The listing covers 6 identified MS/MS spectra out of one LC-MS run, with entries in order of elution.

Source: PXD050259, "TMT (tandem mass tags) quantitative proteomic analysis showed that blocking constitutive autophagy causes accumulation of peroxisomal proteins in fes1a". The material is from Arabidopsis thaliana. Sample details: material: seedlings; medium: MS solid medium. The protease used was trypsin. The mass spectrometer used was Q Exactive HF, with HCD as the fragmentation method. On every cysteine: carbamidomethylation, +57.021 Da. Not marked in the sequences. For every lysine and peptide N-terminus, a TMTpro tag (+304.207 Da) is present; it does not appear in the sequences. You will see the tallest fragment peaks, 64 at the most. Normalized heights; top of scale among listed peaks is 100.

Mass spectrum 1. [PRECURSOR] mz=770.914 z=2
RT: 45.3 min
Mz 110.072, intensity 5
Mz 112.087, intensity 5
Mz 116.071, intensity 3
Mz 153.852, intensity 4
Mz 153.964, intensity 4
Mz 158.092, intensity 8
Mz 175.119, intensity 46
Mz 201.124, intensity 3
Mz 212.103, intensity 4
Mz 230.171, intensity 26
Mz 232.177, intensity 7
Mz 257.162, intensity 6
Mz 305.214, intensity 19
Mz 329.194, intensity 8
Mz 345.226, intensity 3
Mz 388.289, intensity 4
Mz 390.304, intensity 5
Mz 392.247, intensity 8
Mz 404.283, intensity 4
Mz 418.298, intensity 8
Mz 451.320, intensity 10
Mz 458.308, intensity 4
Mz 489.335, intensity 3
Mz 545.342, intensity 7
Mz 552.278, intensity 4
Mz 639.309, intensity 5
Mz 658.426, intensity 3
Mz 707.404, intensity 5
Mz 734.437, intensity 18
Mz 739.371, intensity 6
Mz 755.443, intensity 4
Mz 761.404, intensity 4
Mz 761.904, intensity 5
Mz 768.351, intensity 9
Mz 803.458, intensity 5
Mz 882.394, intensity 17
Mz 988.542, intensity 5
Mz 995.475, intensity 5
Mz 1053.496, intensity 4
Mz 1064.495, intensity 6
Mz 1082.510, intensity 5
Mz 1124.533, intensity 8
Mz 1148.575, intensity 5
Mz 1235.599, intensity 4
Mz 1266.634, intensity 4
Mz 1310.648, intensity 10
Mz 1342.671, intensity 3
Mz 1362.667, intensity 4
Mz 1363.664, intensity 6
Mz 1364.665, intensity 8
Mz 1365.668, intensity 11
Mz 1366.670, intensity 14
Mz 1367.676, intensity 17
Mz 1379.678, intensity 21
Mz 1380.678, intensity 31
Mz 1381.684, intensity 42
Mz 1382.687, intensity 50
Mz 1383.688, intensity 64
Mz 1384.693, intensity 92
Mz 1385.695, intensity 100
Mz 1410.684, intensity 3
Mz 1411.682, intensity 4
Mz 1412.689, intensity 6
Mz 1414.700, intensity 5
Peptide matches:
1. SCSENISLAVR isolated at M+1, secure, 99%
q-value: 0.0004
Ions assigned: imm. R-NH3 (112.087) | y1-NH3 (158.092) | y1 (175.119) | y2-NH3 (257.162) | whole tag (305.214) | y3 (345.226) | b1 (392.247) | y4 (458.308) | y5 (545.342) | b2 (552.278) | b3 (639.309) | y6 (658.426) | y7-NH3 (755.443) | precursor-H2O^2+ (761.404) | precursor-NH3^2+ (761.904) | b4 (768.351) | b5 (882.394) | y9 (988.542) | b6 (995.475) | b7-H2O (1064.495) | b7 (1082.510) | y10 (1148.575) | b9 (1266.634)

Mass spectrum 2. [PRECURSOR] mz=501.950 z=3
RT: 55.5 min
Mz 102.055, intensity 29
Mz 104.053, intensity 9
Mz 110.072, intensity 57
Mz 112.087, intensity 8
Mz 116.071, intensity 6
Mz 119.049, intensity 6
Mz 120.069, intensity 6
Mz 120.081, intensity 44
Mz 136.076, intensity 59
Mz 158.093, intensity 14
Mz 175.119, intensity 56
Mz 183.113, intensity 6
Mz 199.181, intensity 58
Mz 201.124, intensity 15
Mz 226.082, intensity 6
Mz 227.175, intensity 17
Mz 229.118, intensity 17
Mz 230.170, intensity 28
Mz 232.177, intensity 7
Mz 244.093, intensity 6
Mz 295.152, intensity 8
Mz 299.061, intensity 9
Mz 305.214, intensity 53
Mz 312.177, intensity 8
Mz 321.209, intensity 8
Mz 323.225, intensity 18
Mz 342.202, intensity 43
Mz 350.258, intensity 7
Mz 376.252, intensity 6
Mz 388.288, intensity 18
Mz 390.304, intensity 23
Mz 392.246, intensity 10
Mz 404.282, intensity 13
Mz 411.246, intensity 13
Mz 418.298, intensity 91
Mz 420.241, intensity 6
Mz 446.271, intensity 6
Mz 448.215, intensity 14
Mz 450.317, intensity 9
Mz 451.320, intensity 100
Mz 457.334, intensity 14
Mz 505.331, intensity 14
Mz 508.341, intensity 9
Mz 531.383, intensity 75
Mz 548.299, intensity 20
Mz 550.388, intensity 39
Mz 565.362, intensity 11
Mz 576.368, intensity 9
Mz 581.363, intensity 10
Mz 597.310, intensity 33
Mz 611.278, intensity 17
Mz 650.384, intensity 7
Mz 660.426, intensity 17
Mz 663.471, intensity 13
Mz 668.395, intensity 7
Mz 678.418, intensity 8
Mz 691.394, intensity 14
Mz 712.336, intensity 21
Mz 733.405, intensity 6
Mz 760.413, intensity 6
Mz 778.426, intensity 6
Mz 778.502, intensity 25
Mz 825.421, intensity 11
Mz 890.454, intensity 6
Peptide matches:
1. LLM(+15.99)LDGEVHR isolated at M+1, secure, 99%
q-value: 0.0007
Ions assigned: imm. E (102.055) | imm. M (104.053) | imm. H (110.072) | imm. R-NH3 (112.087) | y1-NH3 (158.093) | y1 (175.119) | y2-NH3 (295.152) | whole tag (305.214) | y2 (312.177) | a1 (390.304) | y3 (411.246) | b1 (418.298) | b2 (531.383) | y5 (597.310) | b3 (678.418) | y6 (712.336) | y7 (825.421)

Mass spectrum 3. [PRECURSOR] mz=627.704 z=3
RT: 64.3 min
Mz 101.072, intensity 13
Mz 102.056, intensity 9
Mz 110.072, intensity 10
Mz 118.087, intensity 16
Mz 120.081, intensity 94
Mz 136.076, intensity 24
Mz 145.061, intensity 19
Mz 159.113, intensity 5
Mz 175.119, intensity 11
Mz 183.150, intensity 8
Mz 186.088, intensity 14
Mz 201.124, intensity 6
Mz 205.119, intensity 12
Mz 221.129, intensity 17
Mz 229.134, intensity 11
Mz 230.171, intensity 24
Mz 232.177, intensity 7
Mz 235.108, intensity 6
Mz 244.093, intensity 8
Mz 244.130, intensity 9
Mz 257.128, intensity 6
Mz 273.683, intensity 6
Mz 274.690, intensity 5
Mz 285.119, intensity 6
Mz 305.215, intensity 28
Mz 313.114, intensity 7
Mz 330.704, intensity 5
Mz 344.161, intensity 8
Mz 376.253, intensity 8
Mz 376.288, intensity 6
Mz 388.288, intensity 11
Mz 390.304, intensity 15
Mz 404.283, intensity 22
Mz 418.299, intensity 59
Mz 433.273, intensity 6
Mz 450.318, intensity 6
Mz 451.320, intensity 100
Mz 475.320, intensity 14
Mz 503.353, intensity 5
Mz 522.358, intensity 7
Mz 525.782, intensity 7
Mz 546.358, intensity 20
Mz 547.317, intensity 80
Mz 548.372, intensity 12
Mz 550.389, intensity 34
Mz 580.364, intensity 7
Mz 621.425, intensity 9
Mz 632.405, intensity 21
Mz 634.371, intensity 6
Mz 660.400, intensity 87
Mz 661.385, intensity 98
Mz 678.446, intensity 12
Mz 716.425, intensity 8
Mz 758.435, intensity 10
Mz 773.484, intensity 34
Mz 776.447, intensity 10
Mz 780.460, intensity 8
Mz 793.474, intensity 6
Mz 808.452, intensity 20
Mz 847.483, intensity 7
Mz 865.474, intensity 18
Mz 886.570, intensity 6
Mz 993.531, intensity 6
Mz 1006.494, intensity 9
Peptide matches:
1. AGNILLDSN(+0.98)GAVK, secure, 98%
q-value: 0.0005
Ions assigned: internal-N(+0.98)GA (244.093) | whole tag (305.215) | b1 (376.253) | b2 (433.273) | y1 (451.320) | b3 (547.317) | y2 (550.389) | y3 (621.425) | a4 (632.405) | b4 (660.400) | y4 (678.446) | b5 (773.484) | y5-NH3 (776.447) | y5 (793.474) | b6 (886.570)

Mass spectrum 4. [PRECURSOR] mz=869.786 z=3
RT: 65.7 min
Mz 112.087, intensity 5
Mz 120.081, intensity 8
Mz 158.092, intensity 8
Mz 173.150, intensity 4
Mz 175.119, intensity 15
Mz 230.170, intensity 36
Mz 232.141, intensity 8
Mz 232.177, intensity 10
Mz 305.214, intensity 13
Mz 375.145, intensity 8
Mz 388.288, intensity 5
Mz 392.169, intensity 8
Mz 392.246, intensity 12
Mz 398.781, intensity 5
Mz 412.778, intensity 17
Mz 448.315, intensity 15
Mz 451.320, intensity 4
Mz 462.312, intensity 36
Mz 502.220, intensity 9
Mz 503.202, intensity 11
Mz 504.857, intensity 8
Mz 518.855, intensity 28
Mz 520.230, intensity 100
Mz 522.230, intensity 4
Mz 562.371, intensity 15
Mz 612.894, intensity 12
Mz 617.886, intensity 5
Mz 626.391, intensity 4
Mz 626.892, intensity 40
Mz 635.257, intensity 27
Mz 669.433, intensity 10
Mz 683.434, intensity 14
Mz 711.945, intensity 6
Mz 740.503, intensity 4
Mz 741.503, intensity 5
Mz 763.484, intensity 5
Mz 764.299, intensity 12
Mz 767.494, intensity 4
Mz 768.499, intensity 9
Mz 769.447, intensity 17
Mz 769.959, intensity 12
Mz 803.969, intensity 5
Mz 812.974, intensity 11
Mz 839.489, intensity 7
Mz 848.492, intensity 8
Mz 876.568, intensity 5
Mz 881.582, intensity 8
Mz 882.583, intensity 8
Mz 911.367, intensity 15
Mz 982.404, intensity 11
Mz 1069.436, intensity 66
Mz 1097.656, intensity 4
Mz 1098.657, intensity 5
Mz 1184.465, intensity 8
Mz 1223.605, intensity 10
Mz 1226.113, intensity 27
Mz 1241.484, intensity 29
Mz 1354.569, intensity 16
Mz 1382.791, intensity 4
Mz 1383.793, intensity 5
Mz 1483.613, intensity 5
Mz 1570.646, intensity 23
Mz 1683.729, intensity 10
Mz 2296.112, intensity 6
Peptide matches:
1. SKVISELGDSAFEDQCGR isolated at M+1, secure, 99%
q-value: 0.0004
Ions assigned: imm. R-NH3 (112.087) | imm. F (120.081) | y1-NH3 (158.092) | y1 (175.119) | y2 (232.141) | whole tag (305.214) | y3-NH3 (375.145) | y3 (392.169) | b1 (392.246) | b2^2+ (412.778) | b3^2+ (462.312) | y4-H2O (502.220) | y4-NH3 (503.202) | b4^2+ (518.855) | y4 (520.230) | b5^2+ (562.371) | b6-H2O^2+ (617.886) | b6^2+ (626.892) | y5 (635.257) | b7^2+ (683.434) | b8^2+ (711.945) | y6 (764.299) | b10-H2O^2+ (803.969) | b10^2+ (812.974) | b11-H2O^2+ (839.489) | b11^2+ (848.492) | y7 (911.367) | y8 (982.404) | y9 (1069.436) | y10 (1184.465) | y11 (1241.484) | y12 (1354.569) | y13 (1483.613) | y14 (1570.646) | y15 (1683.729)

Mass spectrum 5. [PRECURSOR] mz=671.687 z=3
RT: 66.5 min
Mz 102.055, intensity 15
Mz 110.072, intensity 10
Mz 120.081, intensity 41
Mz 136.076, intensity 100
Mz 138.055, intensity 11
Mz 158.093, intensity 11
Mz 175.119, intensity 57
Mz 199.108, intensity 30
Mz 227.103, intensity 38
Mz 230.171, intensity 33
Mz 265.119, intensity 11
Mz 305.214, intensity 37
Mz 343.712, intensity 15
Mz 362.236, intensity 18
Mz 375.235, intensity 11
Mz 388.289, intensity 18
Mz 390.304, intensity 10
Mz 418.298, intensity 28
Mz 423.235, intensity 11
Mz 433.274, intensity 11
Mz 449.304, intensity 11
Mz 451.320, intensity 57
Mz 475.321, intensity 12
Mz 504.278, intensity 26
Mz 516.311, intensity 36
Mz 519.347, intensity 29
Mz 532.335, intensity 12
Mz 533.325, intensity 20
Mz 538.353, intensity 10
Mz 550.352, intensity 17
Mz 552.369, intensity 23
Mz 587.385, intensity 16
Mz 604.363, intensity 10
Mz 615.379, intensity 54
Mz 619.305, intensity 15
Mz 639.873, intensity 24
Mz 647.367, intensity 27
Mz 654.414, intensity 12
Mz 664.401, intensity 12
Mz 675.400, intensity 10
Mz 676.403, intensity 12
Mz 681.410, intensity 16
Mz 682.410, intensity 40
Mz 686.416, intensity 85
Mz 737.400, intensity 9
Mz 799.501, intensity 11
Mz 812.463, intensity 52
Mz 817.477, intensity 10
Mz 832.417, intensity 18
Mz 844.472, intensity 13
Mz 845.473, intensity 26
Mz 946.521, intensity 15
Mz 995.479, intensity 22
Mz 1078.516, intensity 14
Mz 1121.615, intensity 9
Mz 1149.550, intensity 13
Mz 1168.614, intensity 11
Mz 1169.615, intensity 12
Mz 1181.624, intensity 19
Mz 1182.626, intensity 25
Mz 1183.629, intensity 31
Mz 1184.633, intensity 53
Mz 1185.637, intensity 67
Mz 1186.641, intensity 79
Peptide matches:
1. GPGVALAM(+15.99)YNVDESIR isolated at M+1, secure, 99%
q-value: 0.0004
Ions assigned: imm. E (102.055) | imm. Y (136.076) | y1-NH3 (158.093) | y1 (175.119) | whole tag (305.214) | b1 (362.236) | y3 (375.235) | y4 (504.278) | b3 (516.311) | a4 (587.385) | b4 (615.379) | y5 (619.305) | b5 (686.416) | b6 (799.501) | y7 (832.417) | y8 (995.479) | y9-CH4SO (1078.516) | y10-CH4SO (1149.550)

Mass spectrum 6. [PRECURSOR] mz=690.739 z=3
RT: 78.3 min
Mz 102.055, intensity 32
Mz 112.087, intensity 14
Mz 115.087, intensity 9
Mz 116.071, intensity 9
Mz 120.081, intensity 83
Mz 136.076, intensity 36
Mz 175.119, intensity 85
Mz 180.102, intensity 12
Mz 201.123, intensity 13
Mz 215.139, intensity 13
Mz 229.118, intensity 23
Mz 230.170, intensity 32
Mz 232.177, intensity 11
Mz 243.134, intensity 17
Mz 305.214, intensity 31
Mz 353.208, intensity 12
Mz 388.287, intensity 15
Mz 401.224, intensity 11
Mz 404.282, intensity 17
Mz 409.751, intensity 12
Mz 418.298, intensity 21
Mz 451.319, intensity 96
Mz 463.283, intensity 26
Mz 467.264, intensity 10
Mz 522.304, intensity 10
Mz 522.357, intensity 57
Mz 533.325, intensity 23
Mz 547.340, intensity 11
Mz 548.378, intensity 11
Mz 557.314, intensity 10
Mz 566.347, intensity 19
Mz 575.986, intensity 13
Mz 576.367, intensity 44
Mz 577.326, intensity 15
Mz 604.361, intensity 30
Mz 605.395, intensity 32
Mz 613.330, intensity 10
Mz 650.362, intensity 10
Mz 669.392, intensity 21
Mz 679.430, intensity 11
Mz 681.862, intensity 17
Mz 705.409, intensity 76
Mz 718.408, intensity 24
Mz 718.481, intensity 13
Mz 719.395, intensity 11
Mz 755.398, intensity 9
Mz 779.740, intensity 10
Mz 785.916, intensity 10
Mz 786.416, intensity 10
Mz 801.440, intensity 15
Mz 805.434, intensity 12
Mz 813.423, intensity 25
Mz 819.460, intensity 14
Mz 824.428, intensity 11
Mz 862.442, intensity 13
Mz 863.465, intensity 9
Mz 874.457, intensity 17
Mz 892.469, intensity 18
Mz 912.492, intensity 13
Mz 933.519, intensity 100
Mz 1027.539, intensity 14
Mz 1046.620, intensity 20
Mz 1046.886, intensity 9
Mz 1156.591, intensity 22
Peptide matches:
1. SALELDLLEIM(+15.99)AK, probable, 90%
2. SALELDLLEIMSK, outside chance, 10%
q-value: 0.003
Species: Arabidopsis thaliana
Ions assigned (top candidate): imm. E (102.055) | whole tag (305.214) | y1 (451.319) | b2 (463.283) | y2 (522.357) | a3 (548.378) | b3 (576.367) | y3-CH4SO (605.395) | y3 (669.392) | b4 (705.409) | y4-CH4SO (718.481) | b6 (933.519)